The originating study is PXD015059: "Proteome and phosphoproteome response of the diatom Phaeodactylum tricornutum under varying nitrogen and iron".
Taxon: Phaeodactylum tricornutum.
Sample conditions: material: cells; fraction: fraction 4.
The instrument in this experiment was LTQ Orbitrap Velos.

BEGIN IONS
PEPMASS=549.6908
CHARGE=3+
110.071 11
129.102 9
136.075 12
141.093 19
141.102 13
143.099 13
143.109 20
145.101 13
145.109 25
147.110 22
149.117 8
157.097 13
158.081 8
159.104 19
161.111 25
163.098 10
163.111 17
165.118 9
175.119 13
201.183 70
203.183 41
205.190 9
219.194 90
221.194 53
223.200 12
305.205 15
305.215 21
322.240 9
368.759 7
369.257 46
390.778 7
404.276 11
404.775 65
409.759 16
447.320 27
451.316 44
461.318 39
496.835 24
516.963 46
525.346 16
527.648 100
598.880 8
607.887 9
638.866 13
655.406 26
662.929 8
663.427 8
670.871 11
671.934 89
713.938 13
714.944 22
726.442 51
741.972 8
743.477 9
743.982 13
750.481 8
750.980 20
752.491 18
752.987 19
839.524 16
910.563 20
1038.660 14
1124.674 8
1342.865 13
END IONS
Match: [iTRAQ8plex]-K[iTRAQ8plex]AIAGFK[iTRAQ8plex]
Confidence: 99%
Elemental formula: C56[13C]21H131N18[15N]3O17; Monoisotopic mass: 1646.0647 Da; Precursor error: -8.6 ppm; Backbone bonds with an ion: 6 of 6; Measured neutral mass: 1646.051 Da; Order not fixed by the main ion series: none
Marked peaks:
  305.22 tag ion
  369.26 b1 2+
  404.78 b2 2+
  451.32 y1
  461.32 b3 2+
  496.84 b4 2+
  525.35 b5 2+
  598.88 b6 2+
  655.41 y3
  726.44 y4
  839.52 y5
  910.56 y6